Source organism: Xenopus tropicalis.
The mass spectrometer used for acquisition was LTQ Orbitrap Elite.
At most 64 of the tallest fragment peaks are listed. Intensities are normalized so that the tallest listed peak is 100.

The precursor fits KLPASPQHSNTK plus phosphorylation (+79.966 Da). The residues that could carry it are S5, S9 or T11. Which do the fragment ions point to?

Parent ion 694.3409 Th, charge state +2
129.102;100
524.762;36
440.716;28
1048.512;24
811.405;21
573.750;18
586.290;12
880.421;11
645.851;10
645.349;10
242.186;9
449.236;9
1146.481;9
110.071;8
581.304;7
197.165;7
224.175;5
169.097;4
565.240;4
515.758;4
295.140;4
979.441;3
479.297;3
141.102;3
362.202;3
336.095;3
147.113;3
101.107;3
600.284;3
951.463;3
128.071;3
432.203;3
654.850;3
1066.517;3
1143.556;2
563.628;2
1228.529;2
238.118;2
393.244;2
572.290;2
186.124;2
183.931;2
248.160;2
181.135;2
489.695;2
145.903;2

The position is S5, as in KLPAS(ph)PQHSNTK. Supporting ion data: y4 at 449.236, y5 at 586.290 and y7 at 811.405. Fit: S5, not S9. Fits S5, not T11: y4 at 449.236, y5 at 586.290 and y7 at 811.405.

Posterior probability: 99%
Peak identities:
147.113: y1 +K
248.160: y2 +T
362.202: y3 +N
449.236: y4 +S
586.290: y5 +H
811.405: y7 +PQ
489.695: y8++ +S(ph)
1146.481: y10 +PA
573.750: y10++
242.186: b2 +KL
129.102: y1-H2O
432.203: y4-NH3
880.421: y8-H3PO4
440.716: y8-H3PO4++
951.463: y9-H3PO4
1048.512: y10-H3PO4
524.762: y10-H3PO4++
565.240: y10-NH3++
581.304: y11-H3PO4++
224.175: b2-H2O
393.244: b4-NH3
479.297: b5-H3PO4
572.290: b11-H3PO4++
101.107: a1
645.349: parent-H3PO4++
141.102: internal PA-CO
169.097: internal PA
336.095: internal PAS(ph)
110.071: immonium H
645.851: parent-H3PO4++ 13C